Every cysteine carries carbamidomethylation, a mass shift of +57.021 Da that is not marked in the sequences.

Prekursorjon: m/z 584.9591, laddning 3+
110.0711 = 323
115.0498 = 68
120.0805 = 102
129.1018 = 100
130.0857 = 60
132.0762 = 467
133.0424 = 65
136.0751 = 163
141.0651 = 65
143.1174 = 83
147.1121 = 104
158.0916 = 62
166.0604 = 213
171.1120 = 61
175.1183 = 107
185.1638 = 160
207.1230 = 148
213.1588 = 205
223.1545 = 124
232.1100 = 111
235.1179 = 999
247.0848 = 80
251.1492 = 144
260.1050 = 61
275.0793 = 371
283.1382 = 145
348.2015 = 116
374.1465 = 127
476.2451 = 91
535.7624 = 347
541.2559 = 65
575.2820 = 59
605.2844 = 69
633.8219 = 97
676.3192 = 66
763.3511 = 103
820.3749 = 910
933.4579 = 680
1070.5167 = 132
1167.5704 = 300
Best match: NCVIVPHIGSAEEATR - 99%
Elemental formula: C73H121N23O25S; Theoretical neutral mass: 1751.8625 Da; Backbone bonds with an ion: 12 of 15; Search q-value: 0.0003; Observed mass: 1751.855 Da; Stretches of unproven order: N1-C2, E13-T15
Interpreted peaks: y_1 175.1183, y_4 476.2451, y_5 605.2844, y_6 676.3192, y_7 763.3511, y_8 820.3749, y_9 933.4579, y_10 1070.5167, y_10++ 535.7624, y_11 1167.5704, y_12++ 633.8219, b_2 275.0793, b_3 374.1465, y_1-NH3 158.0916, y_11-H2O++ 575.2820, a_2 247.0848, int IG-CO 143.1174, int IG 171.1120, int VI-CO 185.1638, int PH-CO 207.1230, int VI 213.1588, int HI-CO 223.1545, int CV-CO 232.1100, int PH 235.1179, int HI 251.1492, int CV 260.1050, int PHI 348.2015, immonium H 110.0711, immonium C(cam) 133.0424

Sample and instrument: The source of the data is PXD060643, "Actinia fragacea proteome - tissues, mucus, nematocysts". Source species: Actinia fragacea. Proteolytic enzyme: trypsin. Acquisition: HCD on Q Exactive HF.